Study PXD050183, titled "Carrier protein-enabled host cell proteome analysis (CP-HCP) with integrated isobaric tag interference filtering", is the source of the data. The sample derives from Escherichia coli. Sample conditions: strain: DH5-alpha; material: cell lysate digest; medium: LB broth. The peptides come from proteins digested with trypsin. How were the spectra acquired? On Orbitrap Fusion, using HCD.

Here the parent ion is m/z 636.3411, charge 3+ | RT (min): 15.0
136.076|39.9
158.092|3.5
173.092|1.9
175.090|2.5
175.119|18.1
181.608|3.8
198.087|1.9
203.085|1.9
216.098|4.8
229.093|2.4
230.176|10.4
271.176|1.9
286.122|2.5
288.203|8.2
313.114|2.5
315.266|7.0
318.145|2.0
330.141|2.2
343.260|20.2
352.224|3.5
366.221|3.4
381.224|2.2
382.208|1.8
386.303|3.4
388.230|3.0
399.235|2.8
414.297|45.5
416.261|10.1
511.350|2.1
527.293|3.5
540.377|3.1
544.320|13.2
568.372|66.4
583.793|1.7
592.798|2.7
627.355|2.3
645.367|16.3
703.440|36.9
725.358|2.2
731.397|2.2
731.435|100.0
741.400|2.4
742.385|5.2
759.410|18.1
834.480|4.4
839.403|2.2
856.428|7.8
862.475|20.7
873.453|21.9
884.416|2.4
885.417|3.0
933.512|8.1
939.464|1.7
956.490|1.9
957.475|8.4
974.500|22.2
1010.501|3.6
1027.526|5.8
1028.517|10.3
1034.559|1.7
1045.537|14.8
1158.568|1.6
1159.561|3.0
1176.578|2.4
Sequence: (tmt)-IAPGYMATNNTQQLR (0.99)
Mods: a TMT 6/10/11-plex tag on the N-terminus
Chemical formula: C79[13C]4H136N23[15N]O25S
Theoretical neutral mass: 1905.9934 Da
Explained intensity: 62%
Bonds covered: 10 of 14
Source protein: 2-dehydro-3-deoxy-D-gluconate 5-dehydrogenase (kduD, P37769)
Protein's organism: Escherichia coli
Order not fixed by the main ion series: I1-Y5
Annotation:
y1	175.119
y2	288.203
y3	416.261
y4	544.320
y5	645.367
y6	759.410
y7	873.453
y8	974.500
y9	1045.537
y10	1176.578
b5	731.435
b6	862.475
b7	933.512
b8	1034.559
y1-NH3	158.092
y2-NH3	271.176
y3-NH3	399.235
y4-NH3	527.293
y5-H2O	627.355
y6-H2O	741.400
y6-NH3	742.385
y7-NH3	856.428
y8-H2O	956.490
y8-NH3	957.475
y9-H2O	1027.526
y9-NH3	1028.517
y10-H2O	1158.568
y10-NH3	1159.561
int AT	173.092
int MA-CO	175.090
int TN-H2O	198.087
int MA	203.085
int TN	216.098
int NN	229.093
int PGY	318.145
int TNN	330.141
immonium Y	136.076